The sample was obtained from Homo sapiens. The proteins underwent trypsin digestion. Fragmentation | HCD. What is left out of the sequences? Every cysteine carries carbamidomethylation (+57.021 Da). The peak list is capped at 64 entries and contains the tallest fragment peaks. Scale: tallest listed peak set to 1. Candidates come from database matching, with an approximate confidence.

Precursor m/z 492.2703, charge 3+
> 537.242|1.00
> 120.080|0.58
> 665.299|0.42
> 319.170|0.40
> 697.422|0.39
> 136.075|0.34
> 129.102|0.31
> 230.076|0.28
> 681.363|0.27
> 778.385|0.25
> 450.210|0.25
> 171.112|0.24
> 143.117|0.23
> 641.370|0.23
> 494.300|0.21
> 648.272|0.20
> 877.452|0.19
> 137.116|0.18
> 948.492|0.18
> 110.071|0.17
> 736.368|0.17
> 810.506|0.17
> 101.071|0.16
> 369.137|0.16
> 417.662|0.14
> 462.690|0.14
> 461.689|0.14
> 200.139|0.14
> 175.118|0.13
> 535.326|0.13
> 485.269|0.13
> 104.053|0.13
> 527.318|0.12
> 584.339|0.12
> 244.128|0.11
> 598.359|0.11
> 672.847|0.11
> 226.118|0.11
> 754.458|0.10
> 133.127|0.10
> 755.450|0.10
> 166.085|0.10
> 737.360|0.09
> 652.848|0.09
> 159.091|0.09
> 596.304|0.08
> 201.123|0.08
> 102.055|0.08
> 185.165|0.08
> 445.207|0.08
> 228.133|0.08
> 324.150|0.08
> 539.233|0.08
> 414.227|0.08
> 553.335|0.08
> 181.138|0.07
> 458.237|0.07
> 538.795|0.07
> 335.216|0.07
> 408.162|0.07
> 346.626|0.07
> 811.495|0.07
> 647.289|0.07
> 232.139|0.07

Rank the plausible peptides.
LGLDKAVLQSMSGR
Probability: 99%

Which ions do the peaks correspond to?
{"101.071": "immonium Q", "104.053": "immonium M", "143.117": "a2", "171.112": "b2", "175.118": "y1", "200.139": "internal KA", "232.139": "y2", "244.128": "internal DK", "319.170": "y3", "324.150": "y6-H2O²⁺", "450.210": "y4", "527.318": "b5", "537.242": "y5", "538.795": "y10²⁺", "596.304": "y11²⁺", "598.359": "b6", "647.289": "y6-H2O", "648.272": "y6-NH3", "652.848": "y12²⁺", "665.299": "y6", "672.847": "y13-NH3²⁺", "681.363": "y13²⁺", "697.422": "b7", "778.385": "y7", "810.506": "b8", "877.452": "y8", "948.492": "y9"}

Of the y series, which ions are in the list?
y1, y2, y3, y4, y5, y6, y7, y8, y9, y10, y11, y12 and y13.

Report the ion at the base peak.
Identity of m/z 537.242: y5 - the last 5 residues (SMSGR), charge 1+.

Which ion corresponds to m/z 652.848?
The peak at m/z 652.848 is assigned to y12²⁺, which represents the last 12 residues (LDKAVLQSMSGR), charge 2+.